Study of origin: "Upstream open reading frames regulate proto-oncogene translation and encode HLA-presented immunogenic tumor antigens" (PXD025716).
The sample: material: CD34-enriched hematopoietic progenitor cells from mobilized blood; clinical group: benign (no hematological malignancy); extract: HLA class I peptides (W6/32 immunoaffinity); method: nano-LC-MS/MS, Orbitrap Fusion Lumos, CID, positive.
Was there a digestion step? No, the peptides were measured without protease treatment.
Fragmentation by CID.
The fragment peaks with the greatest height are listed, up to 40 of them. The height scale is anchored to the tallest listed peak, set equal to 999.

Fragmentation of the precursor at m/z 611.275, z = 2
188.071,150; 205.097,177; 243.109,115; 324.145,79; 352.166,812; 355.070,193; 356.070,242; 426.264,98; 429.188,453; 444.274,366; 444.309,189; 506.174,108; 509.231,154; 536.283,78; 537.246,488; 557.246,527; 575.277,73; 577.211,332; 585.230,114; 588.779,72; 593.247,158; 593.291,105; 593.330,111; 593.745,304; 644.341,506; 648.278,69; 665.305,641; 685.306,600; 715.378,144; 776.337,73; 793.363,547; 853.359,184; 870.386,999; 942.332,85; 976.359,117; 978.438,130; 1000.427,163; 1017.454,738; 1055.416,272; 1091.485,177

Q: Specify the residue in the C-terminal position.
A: Tryptophan, i.e. W.

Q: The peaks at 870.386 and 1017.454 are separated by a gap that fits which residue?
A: The observed gap, 147.068, agrees with the residue mass of phenylalanine (F), 147.068.

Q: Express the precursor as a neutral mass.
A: A neutral mass of 1220.535 Da follows from (m/z − 1.00728) × 2.

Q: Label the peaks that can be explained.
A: 205.10 [y1 +W], 352.17 [y2 +F], 537.25 [y4 +GQ], 665.31 [y5 +Q], 793.36 [y6 +Q], 243.11 [b2 +NQ], 429.19 [b3 +W], 557.25 [b4 +Q], 685.31 [b5 +Q], 870.39 [b7 +GQ], 1017.45 [b8 +F], 648.28 [y5-NH3], 776.34 [y6-NH3], 853.36 [b7-NH3], 1000.43 [b8-NH3]

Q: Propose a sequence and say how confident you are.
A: NQWQQGQFW - 0.99

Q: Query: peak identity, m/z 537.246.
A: At m/z 537.246 the ion is y4, which denotes the last 4 residues (GQFW), charge 1+.

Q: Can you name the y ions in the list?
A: y1, y2, y4, y5 and y6.

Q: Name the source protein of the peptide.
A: Heterogeneous nuclear ribonucleoprotein U (HNRNPU, Q00839), residues 803 to 811.

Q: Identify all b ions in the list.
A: b2, b3, b4, b5, b7 and b8.